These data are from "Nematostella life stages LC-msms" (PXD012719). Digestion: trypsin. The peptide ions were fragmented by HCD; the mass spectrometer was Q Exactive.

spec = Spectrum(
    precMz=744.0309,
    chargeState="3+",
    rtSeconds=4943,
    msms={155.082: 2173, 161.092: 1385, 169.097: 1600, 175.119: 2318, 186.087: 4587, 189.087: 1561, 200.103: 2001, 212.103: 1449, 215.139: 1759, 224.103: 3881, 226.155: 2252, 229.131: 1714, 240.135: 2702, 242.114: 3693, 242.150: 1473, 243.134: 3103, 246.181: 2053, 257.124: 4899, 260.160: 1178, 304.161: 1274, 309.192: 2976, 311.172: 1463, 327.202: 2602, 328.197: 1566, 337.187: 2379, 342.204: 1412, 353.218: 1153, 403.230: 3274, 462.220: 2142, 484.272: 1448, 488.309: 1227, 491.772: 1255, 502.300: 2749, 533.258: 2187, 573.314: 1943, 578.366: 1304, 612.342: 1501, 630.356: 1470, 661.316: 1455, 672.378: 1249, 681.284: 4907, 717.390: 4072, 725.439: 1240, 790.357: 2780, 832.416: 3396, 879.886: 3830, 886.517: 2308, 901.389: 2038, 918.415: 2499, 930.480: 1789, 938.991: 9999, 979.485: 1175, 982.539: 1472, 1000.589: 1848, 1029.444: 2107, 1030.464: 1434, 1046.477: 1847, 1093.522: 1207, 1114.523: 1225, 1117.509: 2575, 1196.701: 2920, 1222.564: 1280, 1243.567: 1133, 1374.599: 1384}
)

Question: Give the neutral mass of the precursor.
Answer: Using (m/z − 1.00728) × 3, the mass is 2229.071 Da.

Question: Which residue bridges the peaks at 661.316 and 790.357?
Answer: Gap 129.041: glutamate (E), residue mass 129.043.

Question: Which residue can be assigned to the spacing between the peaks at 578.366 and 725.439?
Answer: A gap of 147.073 fits phenylalanine (F), residue mass 147.068.

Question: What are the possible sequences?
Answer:
1. PKPAAIFEQMAQQEQAGEEK	almost certain

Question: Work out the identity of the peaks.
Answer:
790.357,y7+
1117.509,y10+
918.415,y8+
226.155,b2+
533.258,y5+
462.220,y4+
1029.444,y9-NH3+
901.389,y8-NH3+
1046.477,y9+
982.539,b9+
661.316,y6+
578.366,b6+
491.772,b9++
725.439,b7+

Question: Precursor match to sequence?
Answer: We calculate m/z 744.0318, so the error is -1.2 ppm.

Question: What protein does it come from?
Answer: Tropomyosin (NEMVEDRAFT_v1g210012, A7SC63), residues 254 to 273.

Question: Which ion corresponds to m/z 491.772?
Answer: The peak at m/z 491.772 belongs to b9++, i.e. the first 9 residues (PKPAAIFEQ), charge 2+.